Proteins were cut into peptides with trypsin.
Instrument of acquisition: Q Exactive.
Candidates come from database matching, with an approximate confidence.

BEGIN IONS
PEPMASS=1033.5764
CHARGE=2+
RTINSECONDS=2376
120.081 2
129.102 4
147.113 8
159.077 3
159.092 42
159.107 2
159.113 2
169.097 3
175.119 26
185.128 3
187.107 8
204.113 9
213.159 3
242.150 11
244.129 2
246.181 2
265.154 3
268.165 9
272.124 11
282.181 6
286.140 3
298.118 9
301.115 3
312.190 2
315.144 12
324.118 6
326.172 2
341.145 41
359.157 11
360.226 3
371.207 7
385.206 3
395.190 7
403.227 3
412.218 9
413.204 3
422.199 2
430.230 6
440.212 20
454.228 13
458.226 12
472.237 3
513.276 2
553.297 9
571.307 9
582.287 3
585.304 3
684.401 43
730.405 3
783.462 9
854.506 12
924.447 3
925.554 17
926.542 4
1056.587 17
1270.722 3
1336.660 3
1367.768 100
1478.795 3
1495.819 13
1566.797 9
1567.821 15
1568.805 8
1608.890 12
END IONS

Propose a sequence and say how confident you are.
GDVSVLQPTLMAAVPAIIDR [90%]

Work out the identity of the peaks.
y1+ at 175.12 | y3+ at 403.23 | y6+ at 684.40 | y7+ at 783.46 | y8+ at 854.51 | y9+ at 925.55 | y10+ at 1056.59 | y12+ at 1270.72 | y13+ at 1367.77 | y14+ at 1495.82 | y15+ at 1608.89 | b3+ at 272.12 | b4+ at 359.16 | b5+ at 458.23 | b6+ at 571.31 | y14-NH3+ at 1478.80 | b4-H2O+ at 341.15 | b5-H2O+ at 440.21 | b6-H2O+ at 553.30 | a3+ at 244.13 | a5+ at 430.23 | internal-VS-CO at 159.11 | internal-PA at 169.10 | internal-AI at 185.13 | internal-VS at 187.11 | internal-VL at 213.16 | internal-LQ at 242.15 | internal-AVP at 268.17 | internal-PAI at 282.18 | internal-PTL at 312.19 | internal-PTLMAA at 585.30

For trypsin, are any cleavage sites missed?
No site was missed.

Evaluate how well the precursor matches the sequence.
Taking 1033.5694 as the calculated m/z, the error equals +6.8 ppm.